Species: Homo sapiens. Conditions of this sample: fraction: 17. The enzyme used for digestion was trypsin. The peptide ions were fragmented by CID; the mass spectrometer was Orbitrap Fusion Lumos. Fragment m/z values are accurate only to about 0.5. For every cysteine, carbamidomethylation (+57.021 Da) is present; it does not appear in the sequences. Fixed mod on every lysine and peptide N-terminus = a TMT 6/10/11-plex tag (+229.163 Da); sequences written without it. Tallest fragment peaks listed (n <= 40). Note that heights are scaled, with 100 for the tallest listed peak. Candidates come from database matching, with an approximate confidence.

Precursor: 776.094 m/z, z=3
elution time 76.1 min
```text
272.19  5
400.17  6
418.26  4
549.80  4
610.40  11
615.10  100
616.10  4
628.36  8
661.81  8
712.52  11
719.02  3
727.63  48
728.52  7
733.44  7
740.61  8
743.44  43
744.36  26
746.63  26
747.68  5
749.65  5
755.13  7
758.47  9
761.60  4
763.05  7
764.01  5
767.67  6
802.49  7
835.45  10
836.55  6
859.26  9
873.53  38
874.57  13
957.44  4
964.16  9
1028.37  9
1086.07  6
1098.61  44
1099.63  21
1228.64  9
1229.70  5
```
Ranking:
* ETTLQAPQPPQAPQPLQPR: 90%
Cleavages seen: 7 of 18 | From protein: Isoform 3 of Periphilin-1 (PPHLN1, Q8NEY8-3) | Protein's organism: Homo sapiens
Labelled peaks: 272.19 [y2]; 400.17 [y3]; 418.26 [y7 2+]; 549.80 [b8 2+]; 610.40 [y5]; 615.10 [y11 2+]; 727.63 [y13 2+]; 746.63 [b12 2+]; 763.05 [y14 2+]; 802.49 [b5]; 835.45 [y7]; 836.55 [y7 13C]; 859.26 [b14 2+]; 873.53 [b6]; 874.57 [b6 13C]; 964.16 [b16 2+]; 1028.37 [b17 2+]; 1098.61 [b8]; 1099.63 [b8 13C]; 1228.64 [y11]; 1229.70 [y11 13C]